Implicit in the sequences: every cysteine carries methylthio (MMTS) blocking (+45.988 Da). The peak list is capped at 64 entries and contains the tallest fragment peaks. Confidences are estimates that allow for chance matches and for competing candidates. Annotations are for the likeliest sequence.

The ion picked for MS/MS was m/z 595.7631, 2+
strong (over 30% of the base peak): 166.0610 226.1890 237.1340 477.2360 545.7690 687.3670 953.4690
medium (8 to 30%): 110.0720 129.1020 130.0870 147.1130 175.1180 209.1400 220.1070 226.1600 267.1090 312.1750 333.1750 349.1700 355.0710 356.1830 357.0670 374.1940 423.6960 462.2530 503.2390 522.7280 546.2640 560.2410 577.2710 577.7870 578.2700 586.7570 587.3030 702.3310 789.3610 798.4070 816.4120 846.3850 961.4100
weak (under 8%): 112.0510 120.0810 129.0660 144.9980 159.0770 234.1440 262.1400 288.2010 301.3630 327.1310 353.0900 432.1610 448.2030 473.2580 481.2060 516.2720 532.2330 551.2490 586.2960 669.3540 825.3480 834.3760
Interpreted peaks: imm(H) (110.0720), imm(F) (120.0810), b2 (129.0660), y1 (175.1180), y2 (312.1750), b4-H2O (327.1310), y7++ (423.6960), y8++ (481.2060), y9-H2O++ (522.7280), y10++ (560.2410), precursor-H2O++ (586.7570), y4 (587.3030), y5 (702.3310), y6 (789.3610), y7 (846.3850), y8 (961.4100)
What it could be:
* AGTDGSDFQHR, firm, 99%
Mods: none; Formula: C48H71N17O19; Matched intensity: 18%; Cleavages seen: 9 of 10; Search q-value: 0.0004; Protein match: Protein jagunal homolog 1 (JAGN1, Q8N5M9); Position in protein: 10-20; Species: Homo sapiens; Neutral mass: 1189.512 Da; Peptide ends: one end was not made by the enzyme; Order not fixed by the main ion series: F8-Q9

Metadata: Sample from Homo sapiens. Recorded for this sample: strain: HEK293T; material: whole-cell lysate; extract: none (whole-cell digest); pool: Control-PEROXO and HA-PEROXO cells combined, high pH fractionated. Digestion protease: trypsin. Run on Q Exactive HF-X.